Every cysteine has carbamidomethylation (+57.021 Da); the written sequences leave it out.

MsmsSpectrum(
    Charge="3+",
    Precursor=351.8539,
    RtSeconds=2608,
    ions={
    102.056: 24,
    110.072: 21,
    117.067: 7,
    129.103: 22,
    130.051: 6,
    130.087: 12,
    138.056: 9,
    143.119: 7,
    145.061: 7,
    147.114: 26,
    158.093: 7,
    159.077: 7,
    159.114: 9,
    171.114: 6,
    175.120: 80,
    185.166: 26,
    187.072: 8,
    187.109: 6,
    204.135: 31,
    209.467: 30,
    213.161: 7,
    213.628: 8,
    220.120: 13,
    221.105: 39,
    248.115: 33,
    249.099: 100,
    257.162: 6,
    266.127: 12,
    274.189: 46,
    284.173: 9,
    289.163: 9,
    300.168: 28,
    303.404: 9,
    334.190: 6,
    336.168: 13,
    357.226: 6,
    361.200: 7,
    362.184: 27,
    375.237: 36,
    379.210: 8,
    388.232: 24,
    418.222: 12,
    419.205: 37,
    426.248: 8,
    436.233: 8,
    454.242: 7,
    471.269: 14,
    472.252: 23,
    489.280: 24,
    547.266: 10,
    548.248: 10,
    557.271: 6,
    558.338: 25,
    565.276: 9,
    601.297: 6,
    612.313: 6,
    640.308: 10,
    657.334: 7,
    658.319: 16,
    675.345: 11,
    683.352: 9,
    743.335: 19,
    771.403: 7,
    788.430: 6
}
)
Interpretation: QHLGENTVR (prob. 99%)
Modified residues: none; Theoretical neutral mass: 1052.5363 Da; Precursor mass error: +3.4 ppm; Bond coverage: 7 of 8
Identified fragments:
ion	m/z
b2-NH3	249.099
y1	175.120
y2	274.189
b4-NH3	419.205
y3	375.237
b2-H2O	248.115
b3-NH3	362.184
y4	489.280
E immonium	102.056
y4-NH3	472.252
H immonium	110.072
y6-NH3	658.319
y4-H2O	471.269
b4-H2O	418.222
b2	266.127
y6	675.345
b5-NH3	548.248
b5-H2O	547.266
b5	565.276
b3	379.210
b4	436.233
internal GE	187.072
y7-NH3	771.403
y1-NH3	158.093
y6-H2O	657.334
internal LG-CO	143.119
internal GE-CO	159.077
b3-H2O	361.200
y8-H2O++	454.242
y5-NH3	601.297
y2-NH3	257.162
internal LG	171.114
y3-H2O	357.226
y7	788.430

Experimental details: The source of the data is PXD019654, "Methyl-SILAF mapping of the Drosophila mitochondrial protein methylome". The sample derives from Drosophila melanogaster. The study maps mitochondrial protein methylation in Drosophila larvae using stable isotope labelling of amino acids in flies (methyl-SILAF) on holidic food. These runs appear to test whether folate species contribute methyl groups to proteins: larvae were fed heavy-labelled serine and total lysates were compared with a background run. The proteins underwent trypsin digestion. The fragments were produced by HCD.